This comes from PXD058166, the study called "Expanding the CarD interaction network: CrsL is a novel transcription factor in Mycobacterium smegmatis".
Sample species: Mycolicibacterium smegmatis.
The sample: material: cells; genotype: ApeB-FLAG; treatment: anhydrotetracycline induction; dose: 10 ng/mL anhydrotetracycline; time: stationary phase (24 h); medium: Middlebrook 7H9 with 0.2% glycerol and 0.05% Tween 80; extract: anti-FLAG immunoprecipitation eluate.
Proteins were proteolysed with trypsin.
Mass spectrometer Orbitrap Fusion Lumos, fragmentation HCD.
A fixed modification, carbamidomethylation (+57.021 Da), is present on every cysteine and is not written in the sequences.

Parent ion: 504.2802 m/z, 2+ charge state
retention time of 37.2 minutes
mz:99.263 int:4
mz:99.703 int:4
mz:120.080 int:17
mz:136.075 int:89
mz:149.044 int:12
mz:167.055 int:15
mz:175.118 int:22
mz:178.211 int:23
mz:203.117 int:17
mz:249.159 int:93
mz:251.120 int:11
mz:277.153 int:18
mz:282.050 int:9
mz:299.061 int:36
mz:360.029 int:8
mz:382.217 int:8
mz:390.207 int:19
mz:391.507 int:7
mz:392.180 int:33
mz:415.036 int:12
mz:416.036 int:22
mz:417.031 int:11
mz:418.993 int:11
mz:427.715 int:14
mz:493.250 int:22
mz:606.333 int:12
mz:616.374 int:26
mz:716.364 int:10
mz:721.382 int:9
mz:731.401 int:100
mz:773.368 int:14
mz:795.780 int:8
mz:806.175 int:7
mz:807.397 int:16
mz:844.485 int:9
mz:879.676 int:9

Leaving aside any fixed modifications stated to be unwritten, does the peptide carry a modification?
No, nothing to report.

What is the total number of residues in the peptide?
It contains 8 residues.

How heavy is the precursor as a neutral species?
1006.546 Da, i.e. (m/z − 1.00728) × 2.

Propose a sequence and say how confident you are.
YLDIITNR (confidence 99%)

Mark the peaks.
731.40 y6 | 249.16 a2 | 136.08 immonium Y | 392.18 b3 | 616.37 y5 | 175.12 y1 | 390.21 y3 | 277.15 b2 | 844.49 y7